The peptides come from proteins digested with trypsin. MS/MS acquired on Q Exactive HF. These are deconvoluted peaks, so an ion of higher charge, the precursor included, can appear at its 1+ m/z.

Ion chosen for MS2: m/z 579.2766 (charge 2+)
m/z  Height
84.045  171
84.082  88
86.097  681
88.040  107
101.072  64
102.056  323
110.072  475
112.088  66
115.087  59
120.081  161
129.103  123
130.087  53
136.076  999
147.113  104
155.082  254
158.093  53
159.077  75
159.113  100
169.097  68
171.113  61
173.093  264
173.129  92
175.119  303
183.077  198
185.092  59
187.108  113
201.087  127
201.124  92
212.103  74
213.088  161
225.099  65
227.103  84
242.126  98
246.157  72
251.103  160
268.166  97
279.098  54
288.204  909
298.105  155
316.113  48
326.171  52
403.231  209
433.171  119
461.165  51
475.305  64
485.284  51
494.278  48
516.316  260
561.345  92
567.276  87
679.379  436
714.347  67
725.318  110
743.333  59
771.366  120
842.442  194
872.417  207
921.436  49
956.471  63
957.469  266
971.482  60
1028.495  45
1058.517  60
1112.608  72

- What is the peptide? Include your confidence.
  EADYYIDLR - confident

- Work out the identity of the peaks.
  E-H2O immonium at 84.045; L/I immonium at 86.097; D immonium at 88.040; a1 at 102.056; R-NH3 immonium at 112.088; Y immonium at 136.076; y1-NH3 at 158.093; a2 at 173.093; y1 at 175.119; b2-H2O at 183.077; b2 at 201.087; internal-DY-CO at 251.103; internal-DY at 279.098; y2 at 288.204; b3-H2O at 298.105; b3 at 316.113; y3 at 403.231; b4-H2O at 461.165; y4 at 516.316; y5 at 679.379; y6 at 842.442; y7 at 957.469

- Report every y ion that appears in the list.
  y1, y2, y3, y4, y5, y6 and y7.